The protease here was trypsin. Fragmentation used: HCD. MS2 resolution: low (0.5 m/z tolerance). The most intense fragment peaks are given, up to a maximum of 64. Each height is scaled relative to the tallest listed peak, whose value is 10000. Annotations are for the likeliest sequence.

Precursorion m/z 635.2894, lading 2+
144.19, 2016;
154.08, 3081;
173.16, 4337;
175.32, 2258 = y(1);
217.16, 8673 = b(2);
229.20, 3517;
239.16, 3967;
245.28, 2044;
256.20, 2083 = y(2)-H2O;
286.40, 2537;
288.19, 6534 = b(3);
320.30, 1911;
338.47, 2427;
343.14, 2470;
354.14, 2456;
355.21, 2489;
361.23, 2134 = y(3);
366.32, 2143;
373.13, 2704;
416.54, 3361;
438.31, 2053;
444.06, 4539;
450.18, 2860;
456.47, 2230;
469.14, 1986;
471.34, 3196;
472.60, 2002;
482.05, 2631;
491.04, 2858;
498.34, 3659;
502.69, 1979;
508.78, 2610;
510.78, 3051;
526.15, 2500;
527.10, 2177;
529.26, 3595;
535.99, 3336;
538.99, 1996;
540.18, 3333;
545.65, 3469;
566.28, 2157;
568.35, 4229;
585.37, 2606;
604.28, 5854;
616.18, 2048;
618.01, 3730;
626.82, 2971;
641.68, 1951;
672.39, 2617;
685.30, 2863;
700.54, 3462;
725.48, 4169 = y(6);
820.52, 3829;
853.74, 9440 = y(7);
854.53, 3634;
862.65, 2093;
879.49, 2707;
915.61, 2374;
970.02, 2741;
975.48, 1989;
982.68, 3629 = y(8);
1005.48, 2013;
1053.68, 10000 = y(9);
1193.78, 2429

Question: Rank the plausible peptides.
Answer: SEAEQNSYSVR (99%)

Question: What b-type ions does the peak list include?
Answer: b2 and b3.

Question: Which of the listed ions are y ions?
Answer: y1, y3, y6, y7, y8 and y9.